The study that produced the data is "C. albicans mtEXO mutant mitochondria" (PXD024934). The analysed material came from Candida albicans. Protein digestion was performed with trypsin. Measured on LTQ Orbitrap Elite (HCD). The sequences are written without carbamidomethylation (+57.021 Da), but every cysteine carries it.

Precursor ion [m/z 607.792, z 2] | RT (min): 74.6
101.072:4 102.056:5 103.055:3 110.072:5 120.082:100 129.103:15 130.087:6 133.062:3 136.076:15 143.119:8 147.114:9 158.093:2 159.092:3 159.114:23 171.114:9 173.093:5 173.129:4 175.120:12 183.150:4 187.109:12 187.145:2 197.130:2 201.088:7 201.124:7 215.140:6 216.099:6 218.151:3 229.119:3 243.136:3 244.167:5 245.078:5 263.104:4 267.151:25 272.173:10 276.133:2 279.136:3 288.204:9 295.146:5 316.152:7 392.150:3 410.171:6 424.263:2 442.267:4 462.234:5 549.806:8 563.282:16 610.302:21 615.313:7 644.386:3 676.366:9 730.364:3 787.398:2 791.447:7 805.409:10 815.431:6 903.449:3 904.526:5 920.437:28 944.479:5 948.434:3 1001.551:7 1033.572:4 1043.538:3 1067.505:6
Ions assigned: y1 +R = 175.120 | y4 +TGE = 462.234 | y5 +T = 563.282 | y6 +I = 676.366 | y7 +E = 805.409 | y8 +D = 920.437 | y9 +F = 1067.505 | b2 +FF = 295.146 | b3 +D = 410.171 | y1-NH3 = 158.093 | y7-H2O = 787.398 | a2 = 267.151 | internal IT-CO = 187.145 | internal IT-H2O = 197.130 | internal IT = 215.140 | internal EI = 243.136 | internal DE = 245.078 | internal FD = 263.104 | internal FDE = 392.150 | immonium E = 102.056 | immonium F = 120.082
Likeliest peptide: FFDEITTGER
Match confidence: near certain
Modified residues: none
Formula: C54H79N13O19
Bonds covered: 7 of 9
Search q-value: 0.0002
From protein: Uncharacterized protein (NUO4, Q5A785)
Residues: 74-83
Order taken from the database: T7-E9
Probable second peptide in the scan: AVVESLPDDLR, 2+, precursor 607.33. Ions: b2 = 171.114 | y2 = 288.204 | y5 = 615.313 | y7 = 815.431 | y8 = 944.479 | y9 = 1043.538